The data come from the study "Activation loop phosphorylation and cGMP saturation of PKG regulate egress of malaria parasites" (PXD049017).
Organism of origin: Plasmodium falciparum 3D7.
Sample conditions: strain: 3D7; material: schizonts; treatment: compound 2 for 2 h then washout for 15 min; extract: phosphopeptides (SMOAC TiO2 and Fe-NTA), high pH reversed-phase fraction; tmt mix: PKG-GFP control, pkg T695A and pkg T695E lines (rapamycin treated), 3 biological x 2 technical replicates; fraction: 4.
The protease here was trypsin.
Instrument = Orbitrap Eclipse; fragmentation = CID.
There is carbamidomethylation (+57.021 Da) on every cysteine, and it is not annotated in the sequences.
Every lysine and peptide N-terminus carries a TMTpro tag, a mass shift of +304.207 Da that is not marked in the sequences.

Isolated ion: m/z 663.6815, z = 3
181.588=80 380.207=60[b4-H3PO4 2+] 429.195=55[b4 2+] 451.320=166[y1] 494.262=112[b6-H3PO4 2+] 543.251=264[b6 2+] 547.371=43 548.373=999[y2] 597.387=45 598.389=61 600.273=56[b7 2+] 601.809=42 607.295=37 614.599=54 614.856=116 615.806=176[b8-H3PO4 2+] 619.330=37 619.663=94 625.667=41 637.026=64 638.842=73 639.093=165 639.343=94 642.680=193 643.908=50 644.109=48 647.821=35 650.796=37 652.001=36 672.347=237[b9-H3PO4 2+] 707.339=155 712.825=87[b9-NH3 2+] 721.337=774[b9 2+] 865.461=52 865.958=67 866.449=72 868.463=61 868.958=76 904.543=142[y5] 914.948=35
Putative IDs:
1) NRS[Phospho]DLDNEIPK | 0.99
Modified residues: phosphorylation on S3
Calculated monoisotopic mass: 1988.0225 Da
Bonds covered: 5 of 10
Protein's organism: Plasmodium falciparum
Observed mass: 1988.023 Da
Residues the ladder does not order: N1-D4, L5-D6, E8-I9